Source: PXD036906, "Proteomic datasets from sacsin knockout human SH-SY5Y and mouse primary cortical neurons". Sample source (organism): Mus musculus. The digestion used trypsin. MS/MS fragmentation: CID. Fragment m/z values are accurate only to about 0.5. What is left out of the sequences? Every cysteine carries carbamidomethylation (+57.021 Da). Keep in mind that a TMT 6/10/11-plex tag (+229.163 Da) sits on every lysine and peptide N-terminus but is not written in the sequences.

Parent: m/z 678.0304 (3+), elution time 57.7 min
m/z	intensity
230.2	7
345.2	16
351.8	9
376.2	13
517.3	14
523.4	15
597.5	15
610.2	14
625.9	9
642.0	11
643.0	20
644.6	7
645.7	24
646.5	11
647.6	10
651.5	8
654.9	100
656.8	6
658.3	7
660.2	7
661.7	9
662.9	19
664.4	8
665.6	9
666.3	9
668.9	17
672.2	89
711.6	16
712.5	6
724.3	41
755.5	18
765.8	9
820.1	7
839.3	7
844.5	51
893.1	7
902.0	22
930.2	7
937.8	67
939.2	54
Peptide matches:
1. DKPYACDNSFK [high]
Mass error: -0.5 ppm; Cleavages seen: 8 of 10; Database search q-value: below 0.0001; Source protein: Double PHD fingers 2 (Dpf2, D3Z5N6); Location: 206-216; Taxon: Mus musculus; Neutral mass: 2031.069 Da
Annotation:
230.2	7	?
345.2	16	b1
351.8	9	b2^2
376.2	13	y1
517.3	14	b5^2
523.4	15	y2
597.5	15	b6^2
610.2	14	y3
625.9	9	?
642.0	11	?
643.0	20	?
644.6	7	?
645.7	24	b7-H2O^2
646.5	11	?
647.6	10	?
651.5	8	?
654.9	100	b7^2
656.8	6	y9-H2O^2
658.3	7	?
660.2	7	?
661.7	9	?
662.9	19	?
664.4	8	?
665.6	9	y9^2
666.3	9	?
668.9	17	?
672.2	89	precursor-H2O^3
711.6	16	b8^2
712.5	6	?
724.3	41	y4
755.5	18	b9^2
765.8	9	?
820.1	7	?
839.3	7	y5
844.5	51	y10^2
893.1	7	?
902.0	22	?
930.2	7	?
937.8	67	?
939.2	54	?